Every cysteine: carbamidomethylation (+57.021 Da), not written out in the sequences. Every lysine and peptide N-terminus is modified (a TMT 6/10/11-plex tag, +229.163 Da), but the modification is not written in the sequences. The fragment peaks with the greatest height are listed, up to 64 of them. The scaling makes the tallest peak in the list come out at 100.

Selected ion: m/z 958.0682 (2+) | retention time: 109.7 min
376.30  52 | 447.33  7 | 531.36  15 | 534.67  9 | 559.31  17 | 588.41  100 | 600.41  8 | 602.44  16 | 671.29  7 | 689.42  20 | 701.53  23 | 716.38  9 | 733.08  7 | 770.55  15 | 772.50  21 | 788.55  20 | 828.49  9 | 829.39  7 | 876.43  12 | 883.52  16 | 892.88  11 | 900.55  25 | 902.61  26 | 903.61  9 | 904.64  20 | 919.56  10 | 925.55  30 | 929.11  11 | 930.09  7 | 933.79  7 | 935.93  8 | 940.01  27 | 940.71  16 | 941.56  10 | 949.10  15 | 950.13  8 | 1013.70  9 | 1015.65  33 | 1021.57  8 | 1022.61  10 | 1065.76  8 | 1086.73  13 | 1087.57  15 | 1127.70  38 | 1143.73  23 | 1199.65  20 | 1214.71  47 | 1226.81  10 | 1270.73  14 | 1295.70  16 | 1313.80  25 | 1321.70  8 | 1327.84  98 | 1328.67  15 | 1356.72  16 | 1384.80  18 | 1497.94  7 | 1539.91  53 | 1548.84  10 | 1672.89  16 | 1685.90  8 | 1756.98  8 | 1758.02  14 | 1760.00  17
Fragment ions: 376.30 is y1+ | 588.41 is y3+ | 701.53 is y4+ | 772.50 is y5+ | 900.55 is y6+ | 1013.70 is y7+ | 1127.70 is y8+ | 1226.81 is y9+ | 1313.80 is y10+ | 1384.80 is y11+ | 1497.94 is y12+ | 531.36 is b3+ | 602.44 is b4+ | 689.42 is b5+ | 788.55 is b6+ | 902.61 is b7+ | 1015.65 is b8+ | 1143.73 is b9+ | 1214.71 is b10+ | 1327.84 is b11+ | 1539.91 is b13+ | 883.52 is y6-NH3+ | 1295.70 is y10-H2O+ | 671.29 is b5-H2O+ | 770.55 is b6-H2O+ | 949.10 is precursor-H2O++ | 903.61 is b7+ M+1 | 1328.67 is b11+ M+1
What it could be:
1. STLASVNIQALPDK: 99%
Calculated mass: 1914.1192 Da
Bonds covered: 11 of 13
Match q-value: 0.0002
Protein: Transcription termination factor 2 (TTF2, Q9UNY4)
Location: 426-439
Precursor neutral mass: 1914.122 Da
Order taken from the database: S1-T2, P12-D13

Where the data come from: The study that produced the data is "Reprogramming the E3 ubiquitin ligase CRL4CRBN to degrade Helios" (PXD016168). Taxon: Homo sapiens. Recorded for this sample: run type: fraction series; strain: Jurkat; material: cells; health: T-cell acute lymphoblastic leukemia cell line; time: 4 hours; tmt channels: vehicle (DMSO) x3, ALV1 1 µM, ALV2 1 µM; fraction: 23. Proteolysis: trypsin. Instrument and fragmentation method: Orbitrap Fusion Lumos, CID. Low-resolution MS/MS; allow 0.5 m/z on fragment masses.